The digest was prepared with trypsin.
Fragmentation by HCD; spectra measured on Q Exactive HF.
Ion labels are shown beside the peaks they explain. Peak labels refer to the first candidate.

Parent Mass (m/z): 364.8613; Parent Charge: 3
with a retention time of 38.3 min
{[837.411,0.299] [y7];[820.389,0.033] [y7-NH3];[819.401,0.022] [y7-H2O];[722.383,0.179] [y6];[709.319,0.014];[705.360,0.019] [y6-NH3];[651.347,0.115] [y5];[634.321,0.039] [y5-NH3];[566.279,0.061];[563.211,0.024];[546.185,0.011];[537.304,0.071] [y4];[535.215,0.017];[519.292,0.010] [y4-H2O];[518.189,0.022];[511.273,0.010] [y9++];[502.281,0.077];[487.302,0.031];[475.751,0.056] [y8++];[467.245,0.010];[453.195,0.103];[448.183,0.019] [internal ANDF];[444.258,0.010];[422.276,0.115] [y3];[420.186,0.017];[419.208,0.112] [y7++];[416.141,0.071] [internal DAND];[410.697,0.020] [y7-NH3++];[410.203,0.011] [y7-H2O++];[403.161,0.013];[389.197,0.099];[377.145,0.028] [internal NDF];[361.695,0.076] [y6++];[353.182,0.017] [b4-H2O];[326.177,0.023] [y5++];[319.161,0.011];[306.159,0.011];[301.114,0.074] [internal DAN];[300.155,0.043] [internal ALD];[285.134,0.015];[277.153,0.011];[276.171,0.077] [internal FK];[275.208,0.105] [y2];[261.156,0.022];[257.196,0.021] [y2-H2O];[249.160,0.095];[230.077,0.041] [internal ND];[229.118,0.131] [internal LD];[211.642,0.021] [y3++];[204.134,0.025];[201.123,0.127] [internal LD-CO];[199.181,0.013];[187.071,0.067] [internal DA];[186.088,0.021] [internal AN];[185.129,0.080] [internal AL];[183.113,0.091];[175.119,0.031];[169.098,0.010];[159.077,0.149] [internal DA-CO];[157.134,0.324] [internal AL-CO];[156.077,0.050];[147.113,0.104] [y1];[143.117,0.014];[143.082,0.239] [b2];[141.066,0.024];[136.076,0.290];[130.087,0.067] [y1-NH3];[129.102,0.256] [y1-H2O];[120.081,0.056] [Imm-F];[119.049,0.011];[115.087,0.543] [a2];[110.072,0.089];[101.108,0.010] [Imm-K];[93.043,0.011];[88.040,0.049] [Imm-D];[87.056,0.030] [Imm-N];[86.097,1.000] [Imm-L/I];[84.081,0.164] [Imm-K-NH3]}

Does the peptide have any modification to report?
The answer is no.

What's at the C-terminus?
Lysine (K).

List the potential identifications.
1. AALDANDFKK 99%

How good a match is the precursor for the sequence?
Error +0.9 ppm vs. calculated m/z 364.8610.